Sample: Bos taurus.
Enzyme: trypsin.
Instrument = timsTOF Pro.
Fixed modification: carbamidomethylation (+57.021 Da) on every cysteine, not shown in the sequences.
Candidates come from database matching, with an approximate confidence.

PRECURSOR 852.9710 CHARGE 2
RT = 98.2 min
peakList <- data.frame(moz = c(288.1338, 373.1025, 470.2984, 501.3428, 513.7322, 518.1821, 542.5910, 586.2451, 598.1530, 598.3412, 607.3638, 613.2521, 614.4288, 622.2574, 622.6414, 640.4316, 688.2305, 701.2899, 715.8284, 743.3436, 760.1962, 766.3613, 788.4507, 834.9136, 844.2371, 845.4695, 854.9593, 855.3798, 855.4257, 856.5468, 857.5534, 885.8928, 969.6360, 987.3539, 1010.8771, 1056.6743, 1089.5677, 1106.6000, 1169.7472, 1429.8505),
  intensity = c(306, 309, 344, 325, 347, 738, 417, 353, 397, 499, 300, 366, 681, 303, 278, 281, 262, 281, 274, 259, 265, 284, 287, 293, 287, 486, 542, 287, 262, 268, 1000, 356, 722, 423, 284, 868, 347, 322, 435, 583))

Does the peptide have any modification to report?
Modifications to report: none.

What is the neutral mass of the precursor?
Subtract 1.00728 from the m/z and multiply the result by 2: 1703.927 Da.

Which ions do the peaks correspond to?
[(501.3428, "y4"), (614.4288, "y5"), (856.5468, "y7"), (969.6360, "y8"), (1056.6743, "y9"), (1169.7472, "y10"), (788.4507, "y14²⁺"), (518.1821, "b5-H2O")]

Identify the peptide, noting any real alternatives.
EFGDSLSLEILQIIK (firm)

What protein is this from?
Signal recognition particle subunit SRP68 (SRP68, A0A3Q1LNK7), residues 53 to 67.

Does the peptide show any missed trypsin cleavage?
None.

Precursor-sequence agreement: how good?
-4.2 ppm, based on a calculated m/z of 852.9746.

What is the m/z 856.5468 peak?
Peak m/z 856.5468 -> y7: the last 7 residues (EILQIIK), charge 1+.